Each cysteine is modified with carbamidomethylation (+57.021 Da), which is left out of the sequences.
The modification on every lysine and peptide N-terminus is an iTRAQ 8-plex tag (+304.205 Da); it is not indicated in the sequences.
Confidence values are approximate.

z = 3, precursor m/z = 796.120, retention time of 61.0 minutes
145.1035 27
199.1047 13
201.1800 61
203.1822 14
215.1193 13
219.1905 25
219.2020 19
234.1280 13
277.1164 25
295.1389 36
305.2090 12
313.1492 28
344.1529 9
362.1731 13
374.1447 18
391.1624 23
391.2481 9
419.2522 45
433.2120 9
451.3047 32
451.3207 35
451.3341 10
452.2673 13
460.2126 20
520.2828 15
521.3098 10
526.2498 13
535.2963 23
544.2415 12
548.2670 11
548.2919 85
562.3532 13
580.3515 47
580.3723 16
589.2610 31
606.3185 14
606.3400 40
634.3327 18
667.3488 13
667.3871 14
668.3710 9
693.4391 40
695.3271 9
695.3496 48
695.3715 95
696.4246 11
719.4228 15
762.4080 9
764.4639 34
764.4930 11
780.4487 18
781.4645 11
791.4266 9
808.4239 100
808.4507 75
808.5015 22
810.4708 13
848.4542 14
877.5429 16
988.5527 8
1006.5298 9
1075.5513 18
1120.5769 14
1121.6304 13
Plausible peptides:
1. NEFIPTNFEILALEK | firm, 99%
Mods: only the fixed ones | Elemental formula: C97[13C]14H176N24[15N]2O31 | Calculated monoisotopic mass: 2385.3405 Da | Backbone bonds with an ion: 11 of 14 | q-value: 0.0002 | Protein: Insulin-degrading enzyme (Ide, P35559) | Taxon: Rattus norvegicus | Measured neutral mass: 2385.338 Da | Residues the ladder does not order: P5-T6, F8-I10
Annotation: 451.3207 y1; 580.3515 y2; 693.4391 y3; 764.4930 y4; 877.5429 y5; 419.2522 b1; 548.2919 b2; 695.3715 b3; 808.4507 b4; 1006.5298 b6; 1120.5769 b7; 562.3532 y2-H2O; 791.4266 b4-NH3; 988.5527 b6-H2O; 780.4487 a4; 295.1389 int. PTN-H2O; 313.1492 int. PTN; 460.2126 int. PTNF; 589.2610 int. PTNFE; 305.2090 intact tag

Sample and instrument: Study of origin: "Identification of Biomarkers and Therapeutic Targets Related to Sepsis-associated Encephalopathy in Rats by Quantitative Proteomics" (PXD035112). Species: Rattus norvegicus. The sample: strain: Sprague-Dawley; material: whole brain tissue; time: 24 h after surgery; mixed groups: cecal ligation and puncture sepsis and sham surgery. Digestion was done with trypsin. Data were collected on TripleTOF 5600.